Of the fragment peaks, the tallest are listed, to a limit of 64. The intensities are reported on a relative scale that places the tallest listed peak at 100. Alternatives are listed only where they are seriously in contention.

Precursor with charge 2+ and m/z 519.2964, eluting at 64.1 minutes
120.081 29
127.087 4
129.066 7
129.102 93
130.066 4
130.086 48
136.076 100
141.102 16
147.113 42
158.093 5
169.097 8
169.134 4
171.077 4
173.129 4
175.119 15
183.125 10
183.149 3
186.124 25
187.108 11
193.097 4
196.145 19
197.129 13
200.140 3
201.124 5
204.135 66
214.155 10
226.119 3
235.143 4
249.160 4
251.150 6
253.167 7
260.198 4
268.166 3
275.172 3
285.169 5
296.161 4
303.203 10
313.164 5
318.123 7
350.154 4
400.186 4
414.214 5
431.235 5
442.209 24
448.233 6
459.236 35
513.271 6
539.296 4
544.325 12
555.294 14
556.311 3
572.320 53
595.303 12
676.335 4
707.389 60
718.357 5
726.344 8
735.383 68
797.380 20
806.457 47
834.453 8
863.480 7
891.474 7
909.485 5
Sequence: (+26)-RFELYVGK
Estimated confidence: 0.90
Matched intensity: 75%
Peak assignments: 120.081 [Imm-F]; 129.102 [y1-H2O]; 130.086 [y1-NH3]; 136.076 [Imm-Y]; 147.113 [y1]; 183.125 [b1]; 186.124 [y2-H2O]; 187.108 [y2-NH3]; 204.135 [y2]; 303.203 [y3]; 313.164 [b2-NH3]; 442.209 [b3-NH3]; 459.236 [b3]; 544.325 [a4]; 555.294 [b4-NH3]; 572.320 [b4]; 707.389 [a5]; 718.357 [b5-NH3]; 735.383 [b5]; 806.457 [a6]; 834.453 [b6]; 863.480 [a7]; 891.474 [b7]

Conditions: The material is from Treponema denticola ATCC 35405. The peptides come from proteins digested with trypsin. The mass spectrometer used was Q Exactive, with HCD as the fragmentation method.